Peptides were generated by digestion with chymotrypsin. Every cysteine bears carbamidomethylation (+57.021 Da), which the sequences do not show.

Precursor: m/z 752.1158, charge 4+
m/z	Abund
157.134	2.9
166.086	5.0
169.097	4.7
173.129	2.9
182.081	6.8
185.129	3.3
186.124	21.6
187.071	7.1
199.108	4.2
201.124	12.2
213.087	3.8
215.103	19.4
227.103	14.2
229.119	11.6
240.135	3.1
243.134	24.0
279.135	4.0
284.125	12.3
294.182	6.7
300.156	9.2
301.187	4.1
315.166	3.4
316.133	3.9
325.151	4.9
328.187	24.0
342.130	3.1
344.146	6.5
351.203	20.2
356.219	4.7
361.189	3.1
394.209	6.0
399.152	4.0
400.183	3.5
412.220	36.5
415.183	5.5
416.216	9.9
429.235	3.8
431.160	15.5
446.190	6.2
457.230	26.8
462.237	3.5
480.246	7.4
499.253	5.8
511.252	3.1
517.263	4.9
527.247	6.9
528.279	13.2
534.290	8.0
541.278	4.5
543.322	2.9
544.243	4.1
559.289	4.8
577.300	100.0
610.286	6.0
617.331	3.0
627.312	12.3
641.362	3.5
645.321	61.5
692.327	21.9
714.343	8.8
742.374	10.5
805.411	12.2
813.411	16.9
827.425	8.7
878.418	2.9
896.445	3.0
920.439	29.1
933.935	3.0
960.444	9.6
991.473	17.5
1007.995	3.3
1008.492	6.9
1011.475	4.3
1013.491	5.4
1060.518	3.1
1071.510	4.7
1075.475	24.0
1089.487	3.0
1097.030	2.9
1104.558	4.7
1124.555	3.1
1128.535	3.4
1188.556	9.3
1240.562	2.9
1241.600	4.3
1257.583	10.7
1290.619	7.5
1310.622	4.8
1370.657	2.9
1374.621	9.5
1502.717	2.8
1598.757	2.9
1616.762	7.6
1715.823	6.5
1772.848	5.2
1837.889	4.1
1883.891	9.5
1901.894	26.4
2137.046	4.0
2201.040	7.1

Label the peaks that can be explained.
157.134,LA-28 internal
166.086,y1
169.097,PA internal
185.129,LA internal
186.124,GK internal
187.071,GE internal
199.108,PE-28 internal
201.124,DL-28 internal
213.087,DP internal
227.103,PE internal
229.119,DL internal
243.134,EL internal
284.125,PEG internal
294.182,y2
300.156,LGE internal
301.187,b3
315.166,GEK internal
316.133,PAM[Oxidation] internal
342.130,DPE internal
344.146,DLD internal
351.203,y3
399.152,DPEG internal
400.183,NVGE internal
412.220,PEGK internal
415.183,DLGE internal
416.216,b4
431.160,PAM[Oxidation]D internal
446.190,TDTQ internal
462.237,y4-18
480.246,y4
499.253,b5-18
517.263,b5
544.243,PAM[Oxidation]DL internal
559.289,y5-18
577.300,y5
627.312,b6-18
645.321,b6
692.327,y6
742.374,b7
805.411,y7
813.411,b8
878.418,b17-17(2+)
896.445,b9-64
920.439,y8
960.444,b9
991.473,y9
1007.995,b19(2+)
1008.492,b19(2+) M+1
1011.475,b10-64
1075.475,b10
1097.030,y20(2+)
1104.558,y10
1124.555,b11-64
1188.556,b11
1290.619,y12
1310.622,b13-64
1374.621,b13
1502.717,b14
1598.757,b15-18
1616.762,b15
1715.823,b16
1772.848,b17
1837.889,b18-64
1883.891,b18-18
1901.894,b18
2137.046,b21-64
2201.040,b21

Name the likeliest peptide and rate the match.
KATDTQPAM[Oxidation]DLGEKNVGELADLDPEGKF
Probability: 99%

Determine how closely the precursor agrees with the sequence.
The error is +0.2 ppm, given a calculated m/z of 752.1157.